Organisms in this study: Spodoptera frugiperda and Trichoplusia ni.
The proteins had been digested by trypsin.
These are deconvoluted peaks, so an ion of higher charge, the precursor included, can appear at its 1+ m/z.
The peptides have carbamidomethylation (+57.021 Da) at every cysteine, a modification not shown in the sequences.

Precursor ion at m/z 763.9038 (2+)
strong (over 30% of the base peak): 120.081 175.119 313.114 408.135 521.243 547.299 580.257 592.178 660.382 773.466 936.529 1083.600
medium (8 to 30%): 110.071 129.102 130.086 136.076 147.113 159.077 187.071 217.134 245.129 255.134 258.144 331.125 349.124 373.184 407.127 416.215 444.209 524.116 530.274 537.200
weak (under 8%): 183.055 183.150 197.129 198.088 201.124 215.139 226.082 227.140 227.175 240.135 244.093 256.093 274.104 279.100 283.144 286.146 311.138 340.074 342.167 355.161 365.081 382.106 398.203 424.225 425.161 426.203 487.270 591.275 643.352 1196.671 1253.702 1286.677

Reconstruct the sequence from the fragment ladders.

The precursor m/z of 763.9038 at charge 2+ translates to a neutral mass of 1525.793 Da.

Reading the y ions from the C-terminus, with water plus a proton (19.018) as the start:
y1 175.119: +156.101 = R
y 547.299: +372.180 = a gap, left open
y 660.382: +113.083 = L/I
y 773.466: +113.084 = L/I
y 936.529: +163.063 = Y
y 1083.600: +147.071 = F
y 1253.702: +170.102 = possibly A + V, or G + L/I
Gap from the last y ion to MH+: 273.10 = possibly C(+57.02) + L/I, or S + W

Reading the b ions from the N-terminus, with a proton (1.007) as the start:
b 187.071: +186.064 = possibly W, or A + D, or E + G
b 274.104: +87.033 = S
b 331.125: +57.021 = G
b 444.209: +113.084 = L/I
b 591.275: +147.066 = F

Result: (186.064 Da)SGLFYLL(372.180 Da)R, incomplete where a mass is shown. Read L as L or I.

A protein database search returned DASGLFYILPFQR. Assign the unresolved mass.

186.064 Da is DA, whose residues add up to 186.064.
372.180 Da is PFQ, whose residues add up to 372.180.
Peptide mass: 1525.793 Da (calculated).

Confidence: 0.99
Fragment annotation: 120.081: immonium F; 136.076: immonium Y; 159.077: a2; 175.119: y1; 187.071: b2; 217.134: internal PF-28; 227.175: internal IL; 240.135: internal SGL-18; 245.129: internal PF; 256.093: b3-18; 258.144: internal SGL; 274.104: b3; 283.144: internal FY-28; 311.138: internal FY; 313.114: b4-18; 331.125: b4; 373.184: internal PFQ; 416.215: a5; 424.225: internal LFY; 444.209: b5; 530.274: y4-17; 547.299: y4; 591.275: b6; 643.352: y5-17; 660.382: y5; 773.466: y6; 936.529: y7; 1083.600: y8; 1253.702: y10